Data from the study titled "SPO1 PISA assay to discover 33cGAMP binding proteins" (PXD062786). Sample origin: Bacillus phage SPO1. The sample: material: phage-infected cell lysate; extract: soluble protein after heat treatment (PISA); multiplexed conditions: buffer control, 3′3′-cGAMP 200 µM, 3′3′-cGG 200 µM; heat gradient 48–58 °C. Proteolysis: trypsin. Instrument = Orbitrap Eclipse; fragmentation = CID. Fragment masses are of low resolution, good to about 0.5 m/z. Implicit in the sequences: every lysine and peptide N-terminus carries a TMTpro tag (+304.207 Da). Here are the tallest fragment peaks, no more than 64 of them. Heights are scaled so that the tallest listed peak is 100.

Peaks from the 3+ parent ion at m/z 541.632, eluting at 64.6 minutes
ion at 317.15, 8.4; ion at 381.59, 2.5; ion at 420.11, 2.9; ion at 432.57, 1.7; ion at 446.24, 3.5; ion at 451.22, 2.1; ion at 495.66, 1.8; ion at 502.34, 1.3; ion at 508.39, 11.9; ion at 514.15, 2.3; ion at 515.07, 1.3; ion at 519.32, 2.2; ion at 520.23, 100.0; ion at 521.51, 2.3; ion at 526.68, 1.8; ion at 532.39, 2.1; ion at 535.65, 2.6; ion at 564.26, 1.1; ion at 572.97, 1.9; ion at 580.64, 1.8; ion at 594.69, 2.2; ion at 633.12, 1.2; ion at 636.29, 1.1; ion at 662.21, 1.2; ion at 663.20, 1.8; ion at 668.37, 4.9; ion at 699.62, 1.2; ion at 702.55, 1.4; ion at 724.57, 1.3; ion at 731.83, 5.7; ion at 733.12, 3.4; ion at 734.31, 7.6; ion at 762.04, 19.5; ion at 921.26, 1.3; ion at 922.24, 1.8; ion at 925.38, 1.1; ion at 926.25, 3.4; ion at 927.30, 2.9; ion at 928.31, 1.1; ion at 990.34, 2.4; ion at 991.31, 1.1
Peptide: RGDEEVVVM[+15.9949]IR (prob. 0.98)
Molecular formula: C62[13C]7H120N18[15N]2O22S | Share of listed intensity explained: 23% | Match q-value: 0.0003 | Order taken from the database: R1-E4, I10-R11
Peak identities:
mz,ion
762.04,b4
317.15,y5 2+ or b3 2+
734.31,a4
668.37,b9 2+
446.24,b5 2+
535.65,precursor-H2O 3+
381.59,b4 2+
594.69,b8 2+